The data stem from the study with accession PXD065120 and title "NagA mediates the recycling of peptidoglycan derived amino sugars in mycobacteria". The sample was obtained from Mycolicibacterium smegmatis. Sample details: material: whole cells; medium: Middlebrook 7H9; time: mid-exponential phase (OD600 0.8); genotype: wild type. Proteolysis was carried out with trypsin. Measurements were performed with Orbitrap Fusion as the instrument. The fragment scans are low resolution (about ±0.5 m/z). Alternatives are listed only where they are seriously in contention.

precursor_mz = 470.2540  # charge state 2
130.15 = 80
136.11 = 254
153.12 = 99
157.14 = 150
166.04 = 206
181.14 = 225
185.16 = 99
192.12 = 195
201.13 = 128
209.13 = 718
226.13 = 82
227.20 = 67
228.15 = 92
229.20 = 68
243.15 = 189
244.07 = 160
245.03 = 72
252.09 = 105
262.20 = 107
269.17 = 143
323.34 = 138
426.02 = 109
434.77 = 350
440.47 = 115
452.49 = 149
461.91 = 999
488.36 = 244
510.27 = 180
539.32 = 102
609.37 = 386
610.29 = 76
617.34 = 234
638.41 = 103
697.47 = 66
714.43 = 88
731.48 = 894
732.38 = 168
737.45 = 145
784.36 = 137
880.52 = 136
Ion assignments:
y6	731.48
b2	209.13
y7^2+	434.77
y4	488.36
y5	617.34
a2	181.14
y6 13C	732.38
y1-18	157.14
a7	737.45
b3	323.34
y2	262.20
y6-17	714.43
Ranked matches:
- AHNEIISR	0.99
Theoretical neutral mass: 938.4934 Da
Mass error: +0.1 ppm
Share of listed intensity explained: 43%
Cleavages seen: 5 of 7
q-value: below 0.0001
From protein: NAD kinase (ppnK, I7FN33)
Position in protein: 147-154